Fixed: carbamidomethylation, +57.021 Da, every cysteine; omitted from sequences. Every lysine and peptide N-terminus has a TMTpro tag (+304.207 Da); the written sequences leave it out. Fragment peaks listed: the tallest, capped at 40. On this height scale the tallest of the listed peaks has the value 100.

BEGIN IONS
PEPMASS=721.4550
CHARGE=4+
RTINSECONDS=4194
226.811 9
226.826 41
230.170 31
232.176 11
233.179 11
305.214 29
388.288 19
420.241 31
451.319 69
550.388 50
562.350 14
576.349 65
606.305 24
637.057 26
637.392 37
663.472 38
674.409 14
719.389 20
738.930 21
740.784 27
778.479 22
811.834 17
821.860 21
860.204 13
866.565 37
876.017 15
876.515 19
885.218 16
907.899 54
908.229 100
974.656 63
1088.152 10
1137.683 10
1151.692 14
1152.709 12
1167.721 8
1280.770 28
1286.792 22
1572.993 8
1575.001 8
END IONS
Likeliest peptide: DGEIKPVEKPTLLVK (99%)
Elemental formula: C108[13C]28H232N22[15N]8O35 | Calculated mass: 2881.7999 Da | Cleavages seen: 10 of 14 | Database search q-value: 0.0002 | Residues the ladder does not order: G2-E3, P6-V7, P10-L12
Annotation:
451.319 y1
550.388 y2
663.472 y3
974.656 y6
866.565 y10++
821.860 y14+++
420.241 b1
606.305 b3
719.389 b4
1151.692 b5
576.349 b5++
674.409 b7++
738.930 b8++
637.057 b9+++
740.784 b12+++
778.479 b13+++
562.350 EK internal
305.214 cleaved tag
637.392 b9+++ isotope

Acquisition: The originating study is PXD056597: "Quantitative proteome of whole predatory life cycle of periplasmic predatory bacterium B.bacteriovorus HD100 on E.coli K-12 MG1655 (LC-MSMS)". The sample material stems from Bdellovibrio bacteriovorus HD100. Experimental condition: strain: HD100 and K-12 MG1655; material: cell pellet; genotype: wild type; medium: Ca/HEPES buffer. The proteins had been digested by trypsin. The instrument was Orbitrap Fusion Lumos.